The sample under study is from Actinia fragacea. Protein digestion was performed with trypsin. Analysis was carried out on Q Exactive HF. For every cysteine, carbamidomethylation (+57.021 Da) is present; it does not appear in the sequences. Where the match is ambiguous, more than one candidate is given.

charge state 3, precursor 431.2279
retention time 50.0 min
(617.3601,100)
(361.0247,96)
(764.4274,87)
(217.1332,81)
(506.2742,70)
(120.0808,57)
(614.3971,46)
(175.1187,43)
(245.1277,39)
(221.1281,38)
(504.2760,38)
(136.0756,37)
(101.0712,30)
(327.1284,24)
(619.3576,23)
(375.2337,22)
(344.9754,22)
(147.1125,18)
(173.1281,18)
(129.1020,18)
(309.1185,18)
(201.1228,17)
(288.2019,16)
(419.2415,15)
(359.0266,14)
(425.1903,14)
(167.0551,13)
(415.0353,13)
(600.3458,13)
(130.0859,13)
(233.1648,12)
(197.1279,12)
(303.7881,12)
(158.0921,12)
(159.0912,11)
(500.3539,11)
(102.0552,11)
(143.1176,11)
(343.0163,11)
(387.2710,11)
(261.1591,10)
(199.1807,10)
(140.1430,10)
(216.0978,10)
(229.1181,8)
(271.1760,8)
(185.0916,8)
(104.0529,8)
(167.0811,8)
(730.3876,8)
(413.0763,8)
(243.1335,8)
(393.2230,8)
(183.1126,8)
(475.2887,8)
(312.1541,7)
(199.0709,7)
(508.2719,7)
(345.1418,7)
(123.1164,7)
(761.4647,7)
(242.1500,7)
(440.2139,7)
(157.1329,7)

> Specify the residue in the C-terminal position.
It is arginine (R).

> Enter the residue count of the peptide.
It contains 11 residues.

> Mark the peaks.
Q immonium 101.07 | a1 102.06 | M immonium 104.05 | y1-17 158.09 | y1 175.12 | b2-18 199.07 | y4-17^2 245.13 | y2-17 271.18 | y2 288.20 | b3-18 327.13 | b3 345.14 | y3 419.24 | b4-18 440.21 | y4 506.27 | y5 619.36 | y6-17 730.39

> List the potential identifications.
ESQLSQISMLR (prob. 99%)
Probable co-eluting peptide: TFNLVLR, 2+, precursor 431.76. Ions: y3 387.27 | y4 500.35 | y5 614.40 | y6 761.46